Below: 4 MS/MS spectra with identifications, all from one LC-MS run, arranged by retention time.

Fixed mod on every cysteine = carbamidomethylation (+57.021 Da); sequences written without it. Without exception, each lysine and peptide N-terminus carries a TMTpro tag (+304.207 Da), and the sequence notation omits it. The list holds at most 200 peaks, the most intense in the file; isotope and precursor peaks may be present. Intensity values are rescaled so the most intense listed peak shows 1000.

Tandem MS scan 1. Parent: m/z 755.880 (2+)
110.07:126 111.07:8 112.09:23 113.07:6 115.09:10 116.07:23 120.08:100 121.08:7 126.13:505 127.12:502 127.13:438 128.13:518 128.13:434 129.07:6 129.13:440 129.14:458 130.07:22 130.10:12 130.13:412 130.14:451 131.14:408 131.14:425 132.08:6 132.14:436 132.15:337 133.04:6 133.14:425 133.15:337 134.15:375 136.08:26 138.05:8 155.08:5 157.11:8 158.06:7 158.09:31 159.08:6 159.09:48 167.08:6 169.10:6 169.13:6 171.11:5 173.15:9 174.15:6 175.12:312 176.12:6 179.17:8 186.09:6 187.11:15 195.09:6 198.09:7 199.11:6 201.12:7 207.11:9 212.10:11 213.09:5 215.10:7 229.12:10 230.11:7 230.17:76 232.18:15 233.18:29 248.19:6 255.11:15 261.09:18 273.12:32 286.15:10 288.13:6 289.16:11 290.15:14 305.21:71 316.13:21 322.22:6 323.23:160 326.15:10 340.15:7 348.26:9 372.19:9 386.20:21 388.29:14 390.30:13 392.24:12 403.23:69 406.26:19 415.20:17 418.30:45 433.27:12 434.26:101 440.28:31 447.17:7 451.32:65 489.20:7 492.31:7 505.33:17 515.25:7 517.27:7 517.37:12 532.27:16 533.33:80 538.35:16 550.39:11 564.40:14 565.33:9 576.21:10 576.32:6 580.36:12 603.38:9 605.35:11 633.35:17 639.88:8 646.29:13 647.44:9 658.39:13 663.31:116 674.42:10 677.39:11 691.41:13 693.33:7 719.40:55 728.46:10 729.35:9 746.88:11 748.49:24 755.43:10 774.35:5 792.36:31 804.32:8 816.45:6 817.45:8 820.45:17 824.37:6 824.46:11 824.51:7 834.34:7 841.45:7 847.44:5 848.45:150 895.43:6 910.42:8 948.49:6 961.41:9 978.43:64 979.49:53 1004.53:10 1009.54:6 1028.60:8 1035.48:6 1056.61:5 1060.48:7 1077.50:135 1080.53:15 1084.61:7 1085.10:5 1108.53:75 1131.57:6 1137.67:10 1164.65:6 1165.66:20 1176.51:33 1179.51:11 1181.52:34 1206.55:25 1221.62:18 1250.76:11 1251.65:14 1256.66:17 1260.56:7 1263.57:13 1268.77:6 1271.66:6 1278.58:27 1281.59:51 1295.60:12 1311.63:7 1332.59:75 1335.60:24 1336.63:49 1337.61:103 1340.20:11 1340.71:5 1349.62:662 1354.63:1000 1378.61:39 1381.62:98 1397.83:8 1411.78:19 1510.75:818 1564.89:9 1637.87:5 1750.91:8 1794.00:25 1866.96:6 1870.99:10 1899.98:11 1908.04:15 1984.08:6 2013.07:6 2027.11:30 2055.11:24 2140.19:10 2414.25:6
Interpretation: EVWEMELDR
Match probability: 99%
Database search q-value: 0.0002
Ion assignments: p = 1510.75, reporter = 128.13, reporter = 126.13, reporter = 127.12, reporter = 129.14, reporter = 130.14, reporter = 129.13, reporter = 127.13, reporter = 132.14, reporter = 128.13, reporter = 131.14, reporter = 133.14, reporter = 130.13, reporter = 131.14, reporter = 134.15, reporter = 132.15, reporter = 133.15, y1 = 175.12, b4 = 848.45, y8 = 1077.50, y5 = 663.31, b1 = 434.26, b2 = 533.33, b6 = 1108.53, whole tag = 305.21, y3 = 403.23, y7 = 978.43, b3 = 719.40, b5 = 979.49, imm W = 159.09, y2-NH3 = 273.12, y1-NH3 = 158.09, y6 = 792.36, imm R-NH3 = 112.09, y3-NH3 = 386.20, a1 = 406.26, b7 = 1221.62, a2 = 505.33, a4 = 820.45, int(VWE) = 415.20, y4 = 532.27, a6 = 1080.53, y2 = 290.15, a3 = 691.41, y5-NH3 = 646.29, p-H2O++ = 746.88, int(WEME) = 576.21, y7-NH3 = 961.41, y1-H2O = 157.11, y8-NH3 = 1060.48, int(MELD) = 489.20, int(WEM) = 447.17, y4-NH3 = 515.25, y1 isotope = 176.12, y6-H2O = 774.35

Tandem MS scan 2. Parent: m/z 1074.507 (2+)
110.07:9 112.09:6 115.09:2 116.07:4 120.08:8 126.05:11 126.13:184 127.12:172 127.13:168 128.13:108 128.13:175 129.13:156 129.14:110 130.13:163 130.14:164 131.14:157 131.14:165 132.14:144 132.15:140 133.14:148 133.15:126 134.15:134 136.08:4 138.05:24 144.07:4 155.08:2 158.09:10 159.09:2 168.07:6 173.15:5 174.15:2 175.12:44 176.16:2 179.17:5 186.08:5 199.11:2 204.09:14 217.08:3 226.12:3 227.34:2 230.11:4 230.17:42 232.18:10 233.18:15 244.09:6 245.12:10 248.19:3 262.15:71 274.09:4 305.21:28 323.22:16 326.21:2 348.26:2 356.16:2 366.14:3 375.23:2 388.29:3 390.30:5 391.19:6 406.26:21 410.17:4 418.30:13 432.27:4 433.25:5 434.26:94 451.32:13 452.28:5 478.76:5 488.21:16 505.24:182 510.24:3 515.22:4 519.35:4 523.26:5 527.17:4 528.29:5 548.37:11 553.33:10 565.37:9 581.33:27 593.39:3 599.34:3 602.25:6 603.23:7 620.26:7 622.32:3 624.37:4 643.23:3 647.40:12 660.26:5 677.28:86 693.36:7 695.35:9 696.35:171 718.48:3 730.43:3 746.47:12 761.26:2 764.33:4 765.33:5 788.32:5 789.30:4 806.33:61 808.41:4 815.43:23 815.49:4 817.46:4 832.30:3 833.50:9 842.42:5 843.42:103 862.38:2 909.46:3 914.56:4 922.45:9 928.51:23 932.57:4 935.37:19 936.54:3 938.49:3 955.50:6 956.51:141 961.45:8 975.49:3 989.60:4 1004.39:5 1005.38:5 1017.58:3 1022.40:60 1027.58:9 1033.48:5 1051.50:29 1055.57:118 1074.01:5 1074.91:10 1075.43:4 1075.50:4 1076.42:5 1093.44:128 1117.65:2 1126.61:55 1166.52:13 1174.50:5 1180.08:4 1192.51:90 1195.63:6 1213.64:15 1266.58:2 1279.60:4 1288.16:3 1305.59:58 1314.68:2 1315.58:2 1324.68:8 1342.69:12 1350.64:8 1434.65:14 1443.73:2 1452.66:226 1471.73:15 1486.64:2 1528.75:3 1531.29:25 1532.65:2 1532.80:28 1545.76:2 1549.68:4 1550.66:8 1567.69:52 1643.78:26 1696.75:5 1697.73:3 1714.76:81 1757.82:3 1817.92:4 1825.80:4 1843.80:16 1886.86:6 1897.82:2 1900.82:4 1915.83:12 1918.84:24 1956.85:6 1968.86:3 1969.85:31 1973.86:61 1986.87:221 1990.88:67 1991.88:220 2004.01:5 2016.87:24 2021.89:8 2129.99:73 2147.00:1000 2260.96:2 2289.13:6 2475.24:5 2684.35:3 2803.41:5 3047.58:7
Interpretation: EFDFLVASEEGDNESR
Match probability: 99%
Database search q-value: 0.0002
Ion assignments: y13 = 1452.66, reporter = 126.13, y4 = 505.24, reporter = 128.13, reporter = 127.12, b3 = 696.35, reporter = 127.13, reporter = 131.14, reporter = 130.14, reporter = 130.13, reporter = 131.14, reporter = 129.13, reporter = 133.14, reporter = 132.14, b5 = 956.51, reporter = 132.15, reporter = 134.15, y10 = 1093.44, reporter = 133.15, b6 = 1055.57, reporter = 129.14, reporter = 128.13, b4 = 843.42, b1 = 434.26, y11 = 1192.51, y6 = 677.28, y15 = 1714.76, y2 = 262.15, y7 = 806.33, y9 = 1022.40, y12 = 1305.59, b7 = 1126.61, y14 = 1567.69, y1 = 175.12, whole tag = 305.21, b2 = 581.33, b12 = 1643.78, a4 = 815.43, a5 = 928.51, a1 = 406.26, y8 = 935.37, y4-NH3 = 488.21, b10 = 1471.73, b8 = 1213.64, y13-H2O = 1434.65, b9 = 1342.69, y1-NH3 = 158.09, y2-NH3 = 245.12, a2 = 553.33, a6 = 1027.58, b9-H2O = 1324.68, y14-NH3 = 1550.66, imm F = 120.08, y5 = 620.26, y5-NH3 = 603.23, imm R-NH3 = 112.09, y3 = 391.19, y5-H2O = 602.25, int(NE) = 244.09, b14 = 1886.86, b8-H2O = 1195.63, y10-NH3 = 1076.42, y6-NH3 = 660.26, y7-H2O = 788.32, y9-H2O = 1004.39, y9-NH3 = 1005.38, y11-H2O = 1174.50, int(FDFL) = 523.26, y15-H2O = 1696.75, y14-H2O = 1549.68, y7-NH3 = 789.30, int(FDF) = 410.17, b11 = 1528.75, b5-H2O = 938.49, b13 = 1757.82, int(SE) = 217.08, y15-NH3 = 1697.73, a9 = 1314.68, a10 = 1443.73

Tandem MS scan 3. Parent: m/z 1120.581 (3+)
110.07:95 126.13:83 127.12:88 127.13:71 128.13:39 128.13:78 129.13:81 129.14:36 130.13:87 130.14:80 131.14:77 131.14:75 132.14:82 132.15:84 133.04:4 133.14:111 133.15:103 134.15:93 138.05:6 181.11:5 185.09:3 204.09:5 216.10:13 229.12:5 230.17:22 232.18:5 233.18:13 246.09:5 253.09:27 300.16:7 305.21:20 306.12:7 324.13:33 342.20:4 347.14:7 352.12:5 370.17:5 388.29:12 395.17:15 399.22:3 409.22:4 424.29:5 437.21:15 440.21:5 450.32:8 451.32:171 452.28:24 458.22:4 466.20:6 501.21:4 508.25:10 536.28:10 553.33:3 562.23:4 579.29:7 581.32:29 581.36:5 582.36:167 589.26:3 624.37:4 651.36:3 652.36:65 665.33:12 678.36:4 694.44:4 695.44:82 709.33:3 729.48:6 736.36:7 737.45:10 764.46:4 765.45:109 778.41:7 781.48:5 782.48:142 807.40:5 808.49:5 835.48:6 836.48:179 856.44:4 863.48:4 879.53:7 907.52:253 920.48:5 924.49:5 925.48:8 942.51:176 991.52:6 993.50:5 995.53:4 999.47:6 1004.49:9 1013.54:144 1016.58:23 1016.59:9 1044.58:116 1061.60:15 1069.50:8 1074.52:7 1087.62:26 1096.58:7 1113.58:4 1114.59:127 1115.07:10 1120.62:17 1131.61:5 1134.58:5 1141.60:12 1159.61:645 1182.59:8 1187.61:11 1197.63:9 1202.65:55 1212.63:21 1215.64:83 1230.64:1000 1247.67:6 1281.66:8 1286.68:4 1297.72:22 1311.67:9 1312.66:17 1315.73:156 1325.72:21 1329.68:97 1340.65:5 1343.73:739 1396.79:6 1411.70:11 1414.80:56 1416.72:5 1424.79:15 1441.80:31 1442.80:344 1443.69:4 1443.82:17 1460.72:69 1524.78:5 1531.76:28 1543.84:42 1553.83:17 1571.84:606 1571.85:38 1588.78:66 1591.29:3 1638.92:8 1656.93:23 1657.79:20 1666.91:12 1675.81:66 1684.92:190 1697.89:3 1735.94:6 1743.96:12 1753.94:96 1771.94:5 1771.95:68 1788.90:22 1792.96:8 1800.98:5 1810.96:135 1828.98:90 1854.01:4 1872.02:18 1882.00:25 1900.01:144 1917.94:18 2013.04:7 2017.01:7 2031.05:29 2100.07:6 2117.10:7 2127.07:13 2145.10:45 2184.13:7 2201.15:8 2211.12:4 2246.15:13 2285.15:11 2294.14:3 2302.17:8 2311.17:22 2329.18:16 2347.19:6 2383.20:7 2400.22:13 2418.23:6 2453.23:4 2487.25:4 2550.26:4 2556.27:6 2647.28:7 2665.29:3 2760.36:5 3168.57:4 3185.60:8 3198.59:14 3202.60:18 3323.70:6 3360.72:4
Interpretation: FEALAAHDALVELSGAMNTTACSLMK
Match probability: 99%
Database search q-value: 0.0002 | Taxon: Rattus norvegicus
Ion assignments: b9 = 1230.64, b10 = 1343.73, b8 = 1159.61, b12 = 1571.84, b11 = 1442.80, b6 = 907.52, b13 = 1684.92, b5 = 836.48, y5 = 942.51, y1 = 451.32, y2 = 582.36, a10 = 1315.73, b16 = 1900.01, y6 = 1013.54, y4 = 782.48, b15-H2O = 1810.96, y7 = 1114.59, b7 = 1044.58, reporter = 133.14, b4 = 765.45, reporter = 133.15, y9 = 1329.68, b14-H2O = 1753.94, imm H = 110.07, reporter = 134.15, b15 = 1828.98, reporter = 127.12, reporter = 130.13, reporter = 132.15, y8 = 1215.64, reporter = 126.13, y3 = 695.44, reporter = 132.14, reporter = 129.13, reporter = 130.14, reporter = 128.13, reporter = 131.14, reporter = 131.14, reporter = 127.13, y10 = 1460.72, b14 = 1771.95, y12 = 1588.78, y13 = 1675.81, b3 = 652.36, a11 = 1414.80, a9 = 1202.65, b18 = 2145.10, a12 = 1543.84, reporter = 128.13, reporter = 129.14, int(AHD) = 324.13, b2 = 581.32, b17 = 2031.05, y11 = 1531.76, int(HD) = 253.09, b16-H2O = 1882.00, b1 = 452.28, a7 = 1016.58, a13 = 1656.93, y14 = 1788.90, b10-H2O = 1325.72, b9-H2O = 1212.63, whole tag = 305.21, y13-H2O = 1657.79, y15 = 1917.94, a16 = 1872.02, y9-NH3 = 1312.66, b12-H2O = 1553.83, b20-H2O = 2329.18, int(AAHD) = 395.17, b11-H2O = 1424.79, int(HDAL) = 437.21, b21-H2O = 2400.22, b18-H2O = 2127.07, int(NT) = 216.10, b19 = 2246.15, b13-H2O = 1666.91, a14 = 1743.96, b8-H2O = 1141.60, b19-NH3++ = 1115.07, a4 = 737.45, y8-H2O = 1197.63, y9-H2O = 1311.67, y5-NH3 = 925.48, a6 = 879.53, y7-H2O = 1096.58, y16 = 2017.01, b17-H2O = 2013.04, a18 = 2117.10, b23-H2O = 2647.28, int(DAL) = 300.16, int(MNT) = 347.14, b21 = 2418.23, b20 = 2347.19, a5 = 808.49, int(MN) = 246.09, a8 = 1131.61, a1 = 424.29, y5-H2O = 924.49, b24-H2O = 2760.36, int(VE) = 229.12, a15 = 1800.98, int(LVE) = 342.20, y6-H2O = 995.53, y20 = 2453.23, y10-NH3 = 1443.69, a3 = 624.37, imm C(cam) = 133.04, int(DALV) = 399.22, b23 = 2665.29, a2 = 553.33

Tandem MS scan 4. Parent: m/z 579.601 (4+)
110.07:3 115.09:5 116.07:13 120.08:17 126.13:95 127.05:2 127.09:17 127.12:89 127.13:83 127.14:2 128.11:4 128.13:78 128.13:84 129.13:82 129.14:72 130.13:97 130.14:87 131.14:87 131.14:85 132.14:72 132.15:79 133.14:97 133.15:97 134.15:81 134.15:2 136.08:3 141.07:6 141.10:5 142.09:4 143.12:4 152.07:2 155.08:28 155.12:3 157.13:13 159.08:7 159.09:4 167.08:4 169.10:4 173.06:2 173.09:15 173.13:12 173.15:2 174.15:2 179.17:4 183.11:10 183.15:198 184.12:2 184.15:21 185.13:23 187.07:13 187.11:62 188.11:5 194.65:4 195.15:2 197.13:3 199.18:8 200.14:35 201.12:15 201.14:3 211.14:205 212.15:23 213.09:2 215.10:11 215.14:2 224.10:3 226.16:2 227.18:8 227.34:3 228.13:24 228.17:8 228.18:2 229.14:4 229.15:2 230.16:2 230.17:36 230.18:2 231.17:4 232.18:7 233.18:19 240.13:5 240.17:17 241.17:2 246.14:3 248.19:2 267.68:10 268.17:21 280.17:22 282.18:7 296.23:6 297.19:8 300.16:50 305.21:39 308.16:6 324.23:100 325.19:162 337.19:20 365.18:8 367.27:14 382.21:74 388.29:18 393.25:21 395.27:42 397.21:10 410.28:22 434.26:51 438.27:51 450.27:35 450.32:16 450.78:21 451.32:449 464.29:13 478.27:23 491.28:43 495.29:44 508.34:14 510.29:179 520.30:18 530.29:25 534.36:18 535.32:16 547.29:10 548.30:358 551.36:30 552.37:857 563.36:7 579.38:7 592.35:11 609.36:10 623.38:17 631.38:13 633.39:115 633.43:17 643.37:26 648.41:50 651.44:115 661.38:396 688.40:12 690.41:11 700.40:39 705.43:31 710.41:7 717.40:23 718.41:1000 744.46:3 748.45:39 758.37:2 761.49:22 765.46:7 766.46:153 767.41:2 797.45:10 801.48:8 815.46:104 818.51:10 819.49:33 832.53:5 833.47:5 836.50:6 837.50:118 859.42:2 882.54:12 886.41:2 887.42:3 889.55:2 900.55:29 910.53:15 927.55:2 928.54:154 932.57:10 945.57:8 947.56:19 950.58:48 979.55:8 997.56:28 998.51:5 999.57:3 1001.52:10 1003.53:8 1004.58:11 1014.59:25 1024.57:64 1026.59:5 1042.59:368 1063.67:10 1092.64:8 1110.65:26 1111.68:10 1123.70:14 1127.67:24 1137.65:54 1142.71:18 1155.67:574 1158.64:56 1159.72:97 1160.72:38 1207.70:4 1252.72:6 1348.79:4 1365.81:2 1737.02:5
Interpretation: EGGLGPLNIPLLADVTK
Match probability: 99%
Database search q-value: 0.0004
Ion assignments: b5 = 718.41, y2 = 552.37, b9 = 1155.67, y1 = 451.32, b4 = 661.38, b8 = 1042.59, b3 = 548.30, int(PL) = 211.14, int(PL-CO) = 183.15, int(PLLAD) = 510.29, int(PLN) = 325.19, b7 = 928.54, y4 = 766.46, y5 = 837.50, y3 = 651.44, a4 = 633.39, b6 = 815.46, int(IPL) = 324.23, reporter = 133.15, reporter = 130.13, reporter = 133.14, reporter = 126.13, reporter = 127.12, reporter = 131.14, reporter = 130.14, reporter = 131.14, reporter = 128.13, reporter = 127.13, reporter = 129.13, reporter = 134.15, reporter = 132.15, reporter = 128.13, int(GPLN) = 382.21, reporter = 132.14, reporter = 129.14, b8-H2O = 1024.57, int(DV-CO) = 187.11, b9-H2O = 1137.65, b1 = 434.26, int(PLNI) = 438.27, int(PLNIPL) = 648.41, int(LAD) = 300.16, y6 = 950.58, b2 = 491.28, int(PLLA) = 395.27, b5-H2O = 700.40, whole tag = 305.21, y4-H2O = 748.45, int(LN-CO) = 200.14, y5-H2O = 819.49, a7 = 900.55, int(GP) = 155.08, b4-H2O = 643.37, b3-H2O = 530.29, a8 = 1014.59, a9 = 1127.67, int(LN) = 228.13, int(LA) = 185.13, int(PL) isotope = 212.15, int(LGP) = 268.17, int(PL-CO) isotope = 184.15, y8-H2O = 1142.71, y2-H2O = 534.36, a3 = 520.30, int(GP-CO) = 127.09, y3-H2O = 633.43, int(PLNIP) = 535.32, b7-H2O = 910.53, int(VT) = 201.12, int(AD) = 187.07, int(LA-CO) = 157.13, int(VT-CO) = 173.13, a5 = 690.41, int(DV) = 215.10, y6-H2O = 932.57, int(PLLADV) = 609.36, b6-H2O = 797.45, y2-H2O++ = 267.68, int(VT-H2O) = 183.11, y7 = 1063.67, int(LL-CO) = 199.18, int(LL) = 227.18, int(AD-CO) = 159.08, b10 = 1252.72, int(DV-CO) isotope = 188.11, int(LN) isotope = 229.14, int(LN-CO) isotope = 201.14, y1++ = 226.16, reporter = 127.14, reporter = 134.15, int(VT-H2O) isotope = 184.12, b11 = 1365.81

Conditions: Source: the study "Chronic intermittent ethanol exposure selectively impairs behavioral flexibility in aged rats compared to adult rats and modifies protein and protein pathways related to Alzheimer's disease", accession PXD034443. Sample species: Rattus norvegicus. Sample conditions: material: hippocampus; time: young adult (8 weeks old at start); tmt mix: ethanol gavage and water gavage rats; fraction: 13. Proteolysis was carried out with trypsin. The instrument used was Q Exactive HF.